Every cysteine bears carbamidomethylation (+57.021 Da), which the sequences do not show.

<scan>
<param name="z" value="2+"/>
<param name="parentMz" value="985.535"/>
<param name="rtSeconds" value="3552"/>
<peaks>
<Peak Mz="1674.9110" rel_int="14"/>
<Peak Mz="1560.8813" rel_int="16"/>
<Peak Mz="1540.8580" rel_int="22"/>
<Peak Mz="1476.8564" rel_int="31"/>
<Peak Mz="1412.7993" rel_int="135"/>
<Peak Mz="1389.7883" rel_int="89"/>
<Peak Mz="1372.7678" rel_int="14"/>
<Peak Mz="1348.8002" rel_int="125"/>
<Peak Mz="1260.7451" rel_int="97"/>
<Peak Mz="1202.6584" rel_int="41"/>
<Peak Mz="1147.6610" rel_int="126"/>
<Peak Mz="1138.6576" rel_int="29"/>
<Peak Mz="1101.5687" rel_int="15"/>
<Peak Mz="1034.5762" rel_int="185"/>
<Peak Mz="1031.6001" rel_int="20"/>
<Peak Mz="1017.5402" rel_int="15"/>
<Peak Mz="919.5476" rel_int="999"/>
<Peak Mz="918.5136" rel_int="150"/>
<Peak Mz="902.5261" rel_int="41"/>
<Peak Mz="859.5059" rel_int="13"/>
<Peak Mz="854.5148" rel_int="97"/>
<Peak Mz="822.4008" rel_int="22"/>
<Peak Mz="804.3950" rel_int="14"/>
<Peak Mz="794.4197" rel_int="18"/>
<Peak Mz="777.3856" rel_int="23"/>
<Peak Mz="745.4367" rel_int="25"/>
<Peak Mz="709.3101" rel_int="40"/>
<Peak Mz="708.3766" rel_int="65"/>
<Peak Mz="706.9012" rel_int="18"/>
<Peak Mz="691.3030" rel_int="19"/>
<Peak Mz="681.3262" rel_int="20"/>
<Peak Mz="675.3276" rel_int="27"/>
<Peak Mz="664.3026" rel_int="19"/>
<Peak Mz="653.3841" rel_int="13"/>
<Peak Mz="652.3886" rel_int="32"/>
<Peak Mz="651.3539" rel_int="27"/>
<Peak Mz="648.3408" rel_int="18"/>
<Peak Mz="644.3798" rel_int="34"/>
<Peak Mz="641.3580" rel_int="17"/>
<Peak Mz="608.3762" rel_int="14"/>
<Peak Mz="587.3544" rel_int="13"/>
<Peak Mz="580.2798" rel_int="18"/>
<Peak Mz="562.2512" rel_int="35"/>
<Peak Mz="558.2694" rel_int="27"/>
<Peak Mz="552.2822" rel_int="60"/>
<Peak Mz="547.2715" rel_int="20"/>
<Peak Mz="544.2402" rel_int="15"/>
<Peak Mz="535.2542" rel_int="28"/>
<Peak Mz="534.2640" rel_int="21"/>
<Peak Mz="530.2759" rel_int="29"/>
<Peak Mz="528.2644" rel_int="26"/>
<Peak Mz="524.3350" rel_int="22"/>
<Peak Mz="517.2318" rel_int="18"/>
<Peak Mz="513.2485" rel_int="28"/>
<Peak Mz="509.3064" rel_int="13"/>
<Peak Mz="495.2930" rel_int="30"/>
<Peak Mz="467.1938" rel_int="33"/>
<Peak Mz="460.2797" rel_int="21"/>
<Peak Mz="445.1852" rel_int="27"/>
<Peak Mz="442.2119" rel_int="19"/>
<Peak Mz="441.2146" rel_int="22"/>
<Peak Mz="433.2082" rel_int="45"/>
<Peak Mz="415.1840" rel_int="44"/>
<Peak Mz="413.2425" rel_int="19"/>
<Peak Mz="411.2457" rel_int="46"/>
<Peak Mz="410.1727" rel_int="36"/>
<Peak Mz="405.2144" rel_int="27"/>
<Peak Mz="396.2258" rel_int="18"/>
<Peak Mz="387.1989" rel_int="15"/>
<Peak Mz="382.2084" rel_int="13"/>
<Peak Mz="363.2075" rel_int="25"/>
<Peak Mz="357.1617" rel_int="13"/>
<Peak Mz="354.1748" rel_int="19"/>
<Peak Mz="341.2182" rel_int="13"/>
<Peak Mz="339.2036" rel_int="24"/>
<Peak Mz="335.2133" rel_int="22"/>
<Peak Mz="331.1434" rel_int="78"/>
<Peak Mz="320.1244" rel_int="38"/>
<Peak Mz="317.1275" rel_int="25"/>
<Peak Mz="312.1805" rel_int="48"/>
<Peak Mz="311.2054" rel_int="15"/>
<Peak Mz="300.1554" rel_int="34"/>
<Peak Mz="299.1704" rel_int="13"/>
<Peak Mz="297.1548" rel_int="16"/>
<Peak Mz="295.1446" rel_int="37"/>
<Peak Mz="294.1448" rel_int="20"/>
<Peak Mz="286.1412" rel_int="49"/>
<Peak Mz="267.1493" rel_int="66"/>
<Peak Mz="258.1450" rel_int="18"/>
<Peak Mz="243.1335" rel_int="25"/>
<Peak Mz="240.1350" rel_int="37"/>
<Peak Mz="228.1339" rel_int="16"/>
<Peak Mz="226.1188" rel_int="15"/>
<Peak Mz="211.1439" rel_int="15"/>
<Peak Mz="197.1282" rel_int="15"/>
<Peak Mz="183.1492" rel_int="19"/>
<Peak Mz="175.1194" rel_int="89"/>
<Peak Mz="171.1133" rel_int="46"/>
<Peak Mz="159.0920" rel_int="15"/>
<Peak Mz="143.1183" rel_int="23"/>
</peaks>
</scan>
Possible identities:
1. LGCVGAPLGNLPLGPLFM[Oxidation]K [0.99]
Bond coverage: 11 of 18
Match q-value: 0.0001
Residues whose order the peaks leave open: L1-G2, G5-A6, P7-L8, G9-N10, P12-L13, P15-L16, M18-K19
Explained peaks:
294.1448 y2
441.2146 y3
651.3539 y5
708.3766 y6
918.5136 y8
1031.6001 y9
1202.6584 y11
1412.7993 y13
706.9012 y13²⁺
1540.8580 y15
171.1133 b2
331.1434 b3
558.2694 b6
587.3544 y5-CH4SO
644.3798 y6-CH4SO
854.5148 y8-CH4SO
1138.6576 y11-CH4SO
1348.8002 y13-CH4SO
1476.8564 y15-CH4SO
143.1183 a2
530.2759 a6
Likely interfering peptide: FFDGLELLDPGLQIVHR [z=2] - y1 175.1194, b2 295.1446, y2 312.1805, b3 410.1727, y3 411.2457, b4 467.1938, b5 580.2798, y5 652.3886, b7 822.4008, y8 919.5476, y9 1034.5762, y10 1147.6610, y11 1260.7451, y12 1389.7883, y15 1674.9110

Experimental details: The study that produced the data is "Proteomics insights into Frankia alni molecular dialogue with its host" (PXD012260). Source species: Frankia alni ACN14a. Proteins were proteolysed with trypsin. Mass spectrometer used: Q Exactive.